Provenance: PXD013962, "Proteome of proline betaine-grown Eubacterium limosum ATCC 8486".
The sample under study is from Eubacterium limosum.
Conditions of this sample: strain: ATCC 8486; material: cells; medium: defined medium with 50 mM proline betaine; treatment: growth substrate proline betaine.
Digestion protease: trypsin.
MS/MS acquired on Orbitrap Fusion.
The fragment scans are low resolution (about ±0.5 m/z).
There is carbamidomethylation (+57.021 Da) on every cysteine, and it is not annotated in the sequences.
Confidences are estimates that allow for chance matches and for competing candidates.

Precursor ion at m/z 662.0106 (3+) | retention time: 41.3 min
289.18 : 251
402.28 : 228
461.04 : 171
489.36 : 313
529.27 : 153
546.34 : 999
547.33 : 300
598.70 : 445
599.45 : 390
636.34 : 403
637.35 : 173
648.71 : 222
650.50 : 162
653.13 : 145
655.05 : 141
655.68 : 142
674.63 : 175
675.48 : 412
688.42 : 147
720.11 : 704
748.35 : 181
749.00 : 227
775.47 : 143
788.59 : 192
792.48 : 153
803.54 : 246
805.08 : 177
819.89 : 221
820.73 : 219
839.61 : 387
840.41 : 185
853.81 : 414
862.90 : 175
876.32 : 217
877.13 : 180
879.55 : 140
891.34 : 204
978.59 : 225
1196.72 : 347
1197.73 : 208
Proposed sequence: IFDFLN(deam)GAVFALEGSINR (85%); alternatively something else (15%)
Modified residues: deamidation on N6 | Chemical formula: C92H138N22O27 | Calculated mass: 1983.0102 Da | Precursor error: -0.1 ppm | Explained intensity: 62% | Bond coverage: 11 of 17 | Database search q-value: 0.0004 | Taxon: Eubacterium limosum | Residues the ladder does not order: I1-F2, F4-L5, N6-A8, F10-A11, N17-R18
Ions assigned:
| m/z | ion |
|---|---|
| 289.18 | y2 |
| 402.28 | y3 |
| 489.36 | y4 |
| 546.34 | y5 |
| 675.48 | y6 |
| 788.59 | y7 |
| 805.08 | y15++ |
| 862.90 | y16++ |
| 636.34 | b5 |
| 879.55 | b8 |
| 978.59 | b9 |
| 1196.72 | b11 |
| 598.70 | b11++ |
| 655.68 | b12++ |
| 720.11 | b13++ |
| 748.35 | b14++ |
| 529.27 | y5-NH3 |
| 839.61 | b16-H2O++ |
| 547.33 | y5 M+1 |
| 637.35 | b5 M+1 |
| 1197.73 | b11 M+1 |